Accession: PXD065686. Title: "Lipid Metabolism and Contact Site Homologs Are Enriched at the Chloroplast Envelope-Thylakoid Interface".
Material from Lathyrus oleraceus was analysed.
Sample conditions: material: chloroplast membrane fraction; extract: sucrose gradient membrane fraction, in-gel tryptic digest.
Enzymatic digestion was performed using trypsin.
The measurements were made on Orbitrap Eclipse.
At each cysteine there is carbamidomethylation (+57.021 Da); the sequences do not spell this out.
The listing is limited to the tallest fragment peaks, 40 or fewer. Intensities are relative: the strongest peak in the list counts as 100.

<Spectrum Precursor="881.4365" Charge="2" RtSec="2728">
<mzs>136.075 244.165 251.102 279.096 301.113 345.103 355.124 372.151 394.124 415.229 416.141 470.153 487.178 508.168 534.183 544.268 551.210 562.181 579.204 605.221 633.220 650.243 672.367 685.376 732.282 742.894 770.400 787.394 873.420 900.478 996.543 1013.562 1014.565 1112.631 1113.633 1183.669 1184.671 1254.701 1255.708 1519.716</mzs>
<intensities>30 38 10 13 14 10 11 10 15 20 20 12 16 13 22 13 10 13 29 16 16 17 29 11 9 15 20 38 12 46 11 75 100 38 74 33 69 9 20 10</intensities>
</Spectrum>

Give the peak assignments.
244.165 [y2] | 415.229 [y4] | 544.268 [y5] | 672.367 [y6] | 787.394 [y7] | 900.478 [y8] | 1013.562 [y9] | 1112.631 [y10] | 1183.669 [y11] | 1254.701 [y12] | 279.096 [b2] | 394.124 [b3] | 508.168 [b4] | 579.204 [b5] | 650.243 [b6] | 996.543 [y9-NH3] | 562.181 [b5-NH3] | 633.220 [b6-NH3] | 732.282 [b7-NH3] | 251.102 [a2] | 551.210 [a5] | 301.113 [int DNA] | 345.103 [int DDN] | 372.151 [int DNAA] | 416.141 [int DDNA] | 136.075 [imm(Y)]

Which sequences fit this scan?
YDDNAAVLIDKEGNPK [0.99]

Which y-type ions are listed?
y2, y4, y5, y6, y7, y8, y9, y10, y11 and y12.